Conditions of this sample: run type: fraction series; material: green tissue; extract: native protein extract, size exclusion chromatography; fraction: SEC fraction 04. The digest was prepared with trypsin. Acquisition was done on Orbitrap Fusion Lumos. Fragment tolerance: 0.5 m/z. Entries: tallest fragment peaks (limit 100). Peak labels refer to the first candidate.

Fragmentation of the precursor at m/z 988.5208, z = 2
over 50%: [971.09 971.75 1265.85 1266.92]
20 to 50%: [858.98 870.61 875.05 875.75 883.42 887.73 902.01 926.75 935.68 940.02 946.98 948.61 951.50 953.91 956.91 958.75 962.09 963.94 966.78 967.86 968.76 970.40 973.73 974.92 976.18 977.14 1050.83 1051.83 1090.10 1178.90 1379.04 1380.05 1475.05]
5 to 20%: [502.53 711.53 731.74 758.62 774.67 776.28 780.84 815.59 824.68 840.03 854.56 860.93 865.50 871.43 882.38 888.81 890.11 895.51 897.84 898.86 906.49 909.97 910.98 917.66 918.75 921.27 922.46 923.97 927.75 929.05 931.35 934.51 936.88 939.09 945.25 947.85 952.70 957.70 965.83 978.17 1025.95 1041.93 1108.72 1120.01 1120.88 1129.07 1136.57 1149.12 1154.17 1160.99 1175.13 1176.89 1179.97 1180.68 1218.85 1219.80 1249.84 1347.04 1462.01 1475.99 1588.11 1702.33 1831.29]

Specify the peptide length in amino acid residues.
It contains 16 residues.

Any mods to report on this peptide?
No, nothing to report.

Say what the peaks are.
502.53 = y4; 758.62 = y6; 887.73 = y7; 1050.83 = y8; 1178.90 = y9; 1265.85 = y10; 1379.04 = y11; 711.53 = b6; 926.75 = b8; 1218.85 = b10; 1588.11 = b13; 1475.05 = y12-17 or b12; 888.81 = y7 isotope; 1051.83 = y8 isotope; 1179.97 = y9 isotope; 1219.80 = b10 isotope; 1266.92 = y10 isotope

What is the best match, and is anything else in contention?
VQQELLSQYEQQLLEK
Assignment confidence: firm
Other possibilities: nothing close